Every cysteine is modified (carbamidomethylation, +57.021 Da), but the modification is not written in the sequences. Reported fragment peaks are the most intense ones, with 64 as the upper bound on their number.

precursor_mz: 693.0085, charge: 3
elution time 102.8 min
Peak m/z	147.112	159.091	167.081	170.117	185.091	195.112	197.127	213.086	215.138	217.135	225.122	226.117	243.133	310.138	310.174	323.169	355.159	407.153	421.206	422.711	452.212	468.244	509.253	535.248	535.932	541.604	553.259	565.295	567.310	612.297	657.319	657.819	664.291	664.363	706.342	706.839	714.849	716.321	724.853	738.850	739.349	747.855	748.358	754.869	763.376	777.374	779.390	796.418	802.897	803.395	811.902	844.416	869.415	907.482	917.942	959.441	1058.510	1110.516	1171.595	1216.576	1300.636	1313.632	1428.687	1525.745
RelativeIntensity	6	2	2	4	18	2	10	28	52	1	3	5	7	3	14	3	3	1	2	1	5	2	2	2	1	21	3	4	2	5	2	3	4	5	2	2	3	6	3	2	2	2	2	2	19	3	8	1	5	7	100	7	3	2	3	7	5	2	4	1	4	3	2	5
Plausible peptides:
1) EIPDPPQELVDKYNEYK: 99%
PTMs: none
Formula: C94H141N21O32
Precursor mass error: -0.7 ppm
Intensity explained: 83%
Bonds covered: 14 of 16
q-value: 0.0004
Protein: Apolipoprotein A-II (apoa2, A0A671WM58)
Protein's organism: Sparus aurata
Precursor neutral mass: 2076.004 Da
Residues the ladder does not order: E1-I2, N14-E15
Fragment matches: 147.112 [y1] | 185.091 [int PD-28] | 195.112 [int PP] | 213.086 [int PD] | 215.138 [a2] | 225.122 [b2-18] | 226.117 [int PQ] | 243.133 [b2] | 310.138 [int PDP] | 310.174 [y2] | 323.169 [int PPQ] | 355.159 [int PQE] | 407.153 [int YNE] | 421.206 [y3-18] | 422.711 [y6(2+)] | 452.212 [int PPQE] | 468.244 [int PQEL] | 535.248 [y4-18] | 553.259 [y4] | 565.295 [int PPQEL] | 567.310 [int PQELV] | 612.297 [y15(3+)] | 664.291 [int PDPPQE] | 664.363 [int PPQELV] | 706.342 [y11-17(2+)] | 706.839 [y11-17(2+) 13C] | 714.849 [y11(2+)] | 716.321 [y5] | 754.869 [y12-17(2+)] | 763.376 [y12(2+)] | 777.374 [b7] | 802.897 [y13-18(2+)] | 803.395 [y13-17(2+)] | 811.902 [y13(2+)] | 844.416 [y6] | 869.415 [y14(2+)] | 917.942 [y15(2+)] | 959.441 [y7] | 1058.510 [y8] | 1171.595 [y9] | 1216.576 [b11-17] | 1300.636 [y10] | 1428.687 [y11] | 1525.745 [y12]

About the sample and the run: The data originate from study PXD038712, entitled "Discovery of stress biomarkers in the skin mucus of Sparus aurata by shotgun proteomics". Organism: Sparus aurata. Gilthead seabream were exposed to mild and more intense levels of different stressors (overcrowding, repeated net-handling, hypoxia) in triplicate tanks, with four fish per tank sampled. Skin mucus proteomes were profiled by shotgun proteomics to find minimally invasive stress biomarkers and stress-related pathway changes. Sample conditions: material: skin mucus; treatment: hypoxia. Digested with trypsin. Recorded on Q Exactive.